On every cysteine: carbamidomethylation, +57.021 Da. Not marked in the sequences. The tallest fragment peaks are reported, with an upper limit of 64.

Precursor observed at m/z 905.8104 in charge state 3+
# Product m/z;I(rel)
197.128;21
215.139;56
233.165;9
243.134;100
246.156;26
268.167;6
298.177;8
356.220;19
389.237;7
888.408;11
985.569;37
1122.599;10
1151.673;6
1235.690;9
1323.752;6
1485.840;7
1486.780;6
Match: IELFGDEIEALYSLHPLTGEVIEK
Confidence in the match: 90%
Other contenders: none found
Bonds covered: 6 of 23
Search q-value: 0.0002
Matched peaks: 215.139 -> a2, 243.134 -> b2, 356.220 -> b3, 389.237 -> y3, 985.569 -> y9, 1122.599 -> y10, 1235.690 -> y11

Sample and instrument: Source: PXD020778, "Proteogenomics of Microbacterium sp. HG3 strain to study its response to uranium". Material from Microbacterium sp. was analysed. Sample conditions: strain: HG3. Protease used: trypsin. The instrument was Q Exactive HF.